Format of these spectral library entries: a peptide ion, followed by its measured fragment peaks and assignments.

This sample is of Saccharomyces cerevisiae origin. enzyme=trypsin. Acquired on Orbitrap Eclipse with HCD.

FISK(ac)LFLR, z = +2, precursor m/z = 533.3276
110.071 9
120.081 33 imm F
126.092 14 imm K(ac)-17
136.076 10
141.102 25
143.118 2 imm K(ac)
156.070 1
156.077 30
169.098 25
169.134 3
175.120 8 y1
181.566 17
185.129 1
186.124 1
197.129 8
199.181 1
207.113 1
214.155 1
221.094 1
225.044 1
226.120 1
228.136 1
233.166 47 a2
235.109 2
239.096 1
240.135 1
251.151 2
258.146 6
261.160 7 b2
268.166 1
269.161 18
284.198 1
288.204 2 y2
292.130 3
296.198 19
298.214 2
304.165 1
310.213 2
332.162 6
334.177 1
345.225 1
348.192 1 b3
353.221 2 int(ISK(ac)-18)
361.188 3
367.235 2
368.230 8
371.230 4 int(ISK(ac))
377.220 2
381.214 1 b6-17^2
381.287 4
389.183 20
405.216 1
409.282 9
431.231 1
435.273 9 y3
458.309 1
460.298 1
466.303 4
469.258 1
474.272 11
488.297 2
500.289 2 b4-18
502.268 9
515.266 1
516.283 2
518.344 1
524.290 2
530.297 1
546.339 1
548.357 16 y4
549.315 2
563.819 1
564.351 31
579.388 2
599.317 1
620.352 3
629.367 4
631.384 1 b5
677.435 2
678.323 1
698.386 3
700.395 1
718.461 9 y5
734.457 6
742.451 1
776.445 1
797.454 3
805.494 100 y6
806.411 1
809.364 1
821.346 1
897.520 7
918.578 8 y7
967.551 1
968.557 8
Confidence in the match: 0.99

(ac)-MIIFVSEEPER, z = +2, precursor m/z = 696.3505
121.731 3
126.092 40
127.038 4
131.313 4
136.076 9
143.118 6
169.135 4
171.113 5
174.591 4
175.120 13 y1
181.561 22
181.571 24
196.146 5
199.181 6 int(II-28)
211.144 6
215.138 5
219.702 5
227.177 4 int(II)
233.166 8 int(IF-28)
261.161 10 int(IF)
282.184 5
284.011 15
284.198 5
287.144 74 b2
294.953 31
300.154 6
309.494 5
313.026 6
375.655 5
384.189 7 y3-17
393.300 8
397.209 6
400.227 51 b3
401.217 22 y3
428.854 8
464.959 26
484.241 7
496.985 9
514.370 5
530.258 20 y4
547.296 17 b4
552.286 5
576.623 5
612.263 8
634.247 8
659.301 19 y5
687.928 24
746.333 72 y6
845.401 62 y7
992.469 100 y8
1105.552 25 y9
Confidence in the match: 0.99